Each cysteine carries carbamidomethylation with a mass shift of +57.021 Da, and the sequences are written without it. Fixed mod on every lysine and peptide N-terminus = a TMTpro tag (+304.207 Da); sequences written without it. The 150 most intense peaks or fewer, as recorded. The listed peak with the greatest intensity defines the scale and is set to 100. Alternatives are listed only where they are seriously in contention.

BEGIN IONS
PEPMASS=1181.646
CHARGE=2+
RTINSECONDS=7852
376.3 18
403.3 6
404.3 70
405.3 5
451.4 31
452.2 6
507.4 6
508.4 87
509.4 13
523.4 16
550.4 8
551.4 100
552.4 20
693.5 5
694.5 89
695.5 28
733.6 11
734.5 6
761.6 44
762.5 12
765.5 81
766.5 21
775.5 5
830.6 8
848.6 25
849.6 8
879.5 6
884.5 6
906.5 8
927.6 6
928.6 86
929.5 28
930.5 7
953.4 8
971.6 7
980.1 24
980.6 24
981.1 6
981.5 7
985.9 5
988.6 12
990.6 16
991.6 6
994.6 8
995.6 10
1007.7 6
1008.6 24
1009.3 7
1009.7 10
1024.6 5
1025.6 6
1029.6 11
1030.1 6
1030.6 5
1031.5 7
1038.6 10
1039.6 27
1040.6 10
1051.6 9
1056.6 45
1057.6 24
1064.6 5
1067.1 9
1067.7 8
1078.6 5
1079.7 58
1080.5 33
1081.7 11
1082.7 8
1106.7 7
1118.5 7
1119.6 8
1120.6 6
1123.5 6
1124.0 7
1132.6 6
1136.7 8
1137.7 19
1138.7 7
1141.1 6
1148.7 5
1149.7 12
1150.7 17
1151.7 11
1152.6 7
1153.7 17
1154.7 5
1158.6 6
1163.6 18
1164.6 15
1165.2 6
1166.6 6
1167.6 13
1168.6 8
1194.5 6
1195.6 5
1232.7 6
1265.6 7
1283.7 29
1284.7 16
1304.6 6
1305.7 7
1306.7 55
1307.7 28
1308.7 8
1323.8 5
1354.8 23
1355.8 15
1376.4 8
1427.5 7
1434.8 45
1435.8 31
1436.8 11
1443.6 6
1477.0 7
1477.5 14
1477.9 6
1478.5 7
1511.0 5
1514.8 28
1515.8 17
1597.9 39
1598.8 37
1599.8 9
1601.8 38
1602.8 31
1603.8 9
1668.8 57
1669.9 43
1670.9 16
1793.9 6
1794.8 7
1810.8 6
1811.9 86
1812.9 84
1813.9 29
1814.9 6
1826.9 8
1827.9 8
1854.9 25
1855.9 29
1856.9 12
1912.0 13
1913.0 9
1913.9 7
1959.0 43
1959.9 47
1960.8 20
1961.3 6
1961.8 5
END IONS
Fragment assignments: y1 +K 451.4 | y2 +G 508.4 | y3 +W 694.5 | y4 +A 765.5 | y5 +Y 928.6 | y6 +Q 1056.6 | y8 +VQ 1283.7 | y9 +A 1354.8 | y10 +C 1514.8 | y11 +S 1601.8 | y13 +PL 1811.9 | y13²⁺ 906.5 | y14 +F 1959.0 | y14²⁺ 980.1 | b1 +V 404.3 | b2 +F 551.4 | b4 +PL 761.6 | b5 +S 848.6 | b6 +C 1008.6 | b7 +A 1079.7 | b9 +VQ 1306.7 | b10 +Q 1434.8 | b11 +Y 1597.9 | b12 +A 1668.8 | b13 +W 1854.9 | b14 +G 1912.0 | y6-H2O 1038.6 | y6-NH3 1039.6 | y7-NH3 1167.6 | b5-H2O 830.6 | b6-H2O 990.6 | a1 376.3 | a2 523.4 | a4 733.6 | a6 980.6 | a7 1051.6 | a8 1150.7 | a13 1826.9 | b1 13C 405.3 | y1 13C 452.2 | y2 13C 509.4 | b2 13C 552.4 | y3 13C 695.5 | b4 13C 762.5 | y4 13C 766.5 | b5 13C 849.6 | y5 13C 929.5 | b6-H2O 13C 991.6 | y6-NH3 13C 1040.6 | y6 13C 1057.6 | b7 13C 1080.5 | y7-NH3 13C 1168.6 | y8 13C 1284.7 | b9 13C 1307.7 | y9 13C 1355.8 | b10 13C 1435.8 | y10 13C 1515.8 | b11 13C 1598.8 | y11 13C 1602.8 | b12 13C 1669.9 | y13 13C 1812.9 | b13 13C 1855.9 | b14 13C 1913.0 | y14 13C 1959.9
Proposed peptides:
- VFPLSCAVQQYAWGK | almost certain, 99%
PTMs: only the fixed ones
Monoisotopic mass: 2361.2801 Da
Intensity explained: 75%
Protein match: Mannose-6-phosphate isomerase (MPI, P34949)
Order not fixed by the main ion series: P3-L4, V8-Q9

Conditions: Source species: Homo sapiens. Protein digestion was performed with trypsin. Fragmentation was done with CID. Expect fragment mass errors of up to 0.5 m/z.